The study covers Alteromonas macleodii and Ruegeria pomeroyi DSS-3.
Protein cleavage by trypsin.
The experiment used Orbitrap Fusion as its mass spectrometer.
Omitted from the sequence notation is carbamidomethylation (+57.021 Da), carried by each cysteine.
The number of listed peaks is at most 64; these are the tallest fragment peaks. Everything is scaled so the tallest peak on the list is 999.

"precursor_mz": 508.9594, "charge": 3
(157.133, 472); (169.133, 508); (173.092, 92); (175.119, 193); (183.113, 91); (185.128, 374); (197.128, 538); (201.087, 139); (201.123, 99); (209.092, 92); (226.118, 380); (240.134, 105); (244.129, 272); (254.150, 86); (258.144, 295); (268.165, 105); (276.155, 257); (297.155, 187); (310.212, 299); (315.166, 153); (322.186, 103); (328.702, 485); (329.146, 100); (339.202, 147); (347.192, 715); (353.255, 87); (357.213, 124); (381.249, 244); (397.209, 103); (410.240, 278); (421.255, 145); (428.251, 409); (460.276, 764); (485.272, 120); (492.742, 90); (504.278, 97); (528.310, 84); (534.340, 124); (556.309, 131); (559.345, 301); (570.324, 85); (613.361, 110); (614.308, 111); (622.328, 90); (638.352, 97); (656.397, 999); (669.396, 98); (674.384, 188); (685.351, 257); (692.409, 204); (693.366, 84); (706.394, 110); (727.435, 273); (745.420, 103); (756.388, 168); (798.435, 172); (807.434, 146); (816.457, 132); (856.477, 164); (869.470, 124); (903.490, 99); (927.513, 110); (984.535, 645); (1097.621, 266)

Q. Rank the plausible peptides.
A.
  IADKLGAEAPVIAEK, 0.99

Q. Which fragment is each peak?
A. 157.133 a2+; 169.133 internal PV-CO; 173.092 internal AE-CO; 185.128 b2+; 197.128 internal PV; 201.087 internal AE; 244.129 internal DK; 258.144 y2-H2O+; 268.165 internal APV; 276.155 y2+; 310.212 internal PVI; 315.166 internal ADK; 328.702 y6++; 329.146 internal GAEA; 347.192 y3+; 357.213 internal DKL; 381.249 internal APVI; 397.209 internal EAPV; 410.240 b4-H2O+; 428.251 b4+; 460.276 y4+; 559.345 y5+; 613.361 y12++; 656.397 y6+; 669.396 b7+; 706.394 y14++; 727.435 y7+; 798.435 b8+; 856.477 y8+; 869.470 b9+; 927.513 y9+; 984.535 y10+; 1097.621 y11+

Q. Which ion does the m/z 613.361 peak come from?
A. The peak at m/z 613.361 is assigned to y12++, which represents the last 12 residues (KLGAEAPVIAEK), charge 2+.

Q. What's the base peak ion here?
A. The ion at m/z 656.397 is y6+, corresponding to the last 6 residues (PVIAEK), charge 1+.

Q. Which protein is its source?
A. DNA polymerase I (polA, Q5LLS7, Ruegeria pomeroyi), residues 291 to 305.

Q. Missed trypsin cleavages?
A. 1 skipped, after K4.